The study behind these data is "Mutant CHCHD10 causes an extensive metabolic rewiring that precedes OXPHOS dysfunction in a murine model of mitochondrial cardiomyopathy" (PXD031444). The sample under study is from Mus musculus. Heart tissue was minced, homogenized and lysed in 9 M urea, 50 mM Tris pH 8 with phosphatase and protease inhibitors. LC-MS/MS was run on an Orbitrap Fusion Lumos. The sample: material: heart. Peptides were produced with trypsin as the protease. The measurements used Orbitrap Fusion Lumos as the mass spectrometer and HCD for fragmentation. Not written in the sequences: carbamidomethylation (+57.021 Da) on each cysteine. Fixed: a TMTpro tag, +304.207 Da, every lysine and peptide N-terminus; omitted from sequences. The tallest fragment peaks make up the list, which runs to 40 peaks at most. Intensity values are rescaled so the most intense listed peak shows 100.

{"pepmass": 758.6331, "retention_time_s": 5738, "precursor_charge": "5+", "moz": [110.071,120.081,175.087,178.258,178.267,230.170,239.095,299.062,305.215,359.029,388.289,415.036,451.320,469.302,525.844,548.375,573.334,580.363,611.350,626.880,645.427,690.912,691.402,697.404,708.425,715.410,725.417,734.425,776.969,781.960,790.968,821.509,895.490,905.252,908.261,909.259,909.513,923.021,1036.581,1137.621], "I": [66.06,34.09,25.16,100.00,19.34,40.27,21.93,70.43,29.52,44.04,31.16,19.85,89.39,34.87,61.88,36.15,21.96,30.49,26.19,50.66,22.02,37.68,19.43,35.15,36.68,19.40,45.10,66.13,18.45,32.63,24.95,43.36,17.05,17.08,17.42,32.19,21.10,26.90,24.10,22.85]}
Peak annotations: immonium H (110.071) | immonium F (120.081) | cleaved tag (305.215) | y1 (451.320) | b3++ (469.302) | b4++ (525.844) | b9+++ (573.334) | y2 (580.363) | b10+++ (611.350) | b5++ (626.880) | b6++ (690.912) | y3 (708.425) | b7-H2O++ (725.417) | b7++ (734.425) | b8-H2O++ (781.960) | b8++ (790.968) | y4 (821.509) | y10++ (923.021) | y12++ (1036.581) | b14++ (1137.621)
Leading candidate: AKELW(+15.99)QSIHNLEAEKFDLQEK (confidence 90%)
Modified residues: oxidation on W5
Chemical formula: C147[13C]28H278N34[15N]8O49
Calculated mass: 3788.1255 Da
Precursor mass error: +1.0 ppm
Explained intensity: 56%
Bond coverage: 14 of 20
Neutral mass: 3788.129 Da
Stretches of unproven order: A1-E3, E12-E14, K15-D17